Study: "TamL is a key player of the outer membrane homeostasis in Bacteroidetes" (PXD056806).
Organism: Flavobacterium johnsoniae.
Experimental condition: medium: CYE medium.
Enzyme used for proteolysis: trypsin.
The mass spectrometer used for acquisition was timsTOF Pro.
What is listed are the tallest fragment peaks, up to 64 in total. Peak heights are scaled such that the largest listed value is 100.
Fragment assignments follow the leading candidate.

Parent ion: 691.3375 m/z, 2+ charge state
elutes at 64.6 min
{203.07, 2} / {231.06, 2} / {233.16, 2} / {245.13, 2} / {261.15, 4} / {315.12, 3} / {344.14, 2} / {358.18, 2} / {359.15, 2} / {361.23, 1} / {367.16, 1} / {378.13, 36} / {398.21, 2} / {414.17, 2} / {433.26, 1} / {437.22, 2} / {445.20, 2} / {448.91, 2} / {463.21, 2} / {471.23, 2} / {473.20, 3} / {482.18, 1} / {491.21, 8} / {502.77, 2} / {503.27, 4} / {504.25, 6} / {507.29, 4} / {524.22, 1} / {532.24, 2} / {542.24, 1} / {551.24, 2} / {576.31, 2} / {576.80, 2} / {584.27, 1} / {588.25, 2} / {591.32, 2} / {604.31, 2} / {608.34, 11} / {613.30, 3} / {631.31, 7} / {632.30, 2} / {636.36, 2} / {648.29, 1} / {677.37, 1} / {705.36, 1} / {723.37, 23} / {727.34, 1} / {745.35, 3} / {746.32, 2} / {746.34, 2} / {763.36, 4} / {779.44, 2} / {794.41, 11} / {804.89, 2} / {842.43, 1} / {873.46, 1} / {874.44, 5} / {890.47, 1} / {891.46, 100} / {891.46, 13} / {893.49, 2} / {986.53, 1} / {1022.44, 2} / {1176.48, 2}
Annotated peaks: none
Candidate peptides: unidentified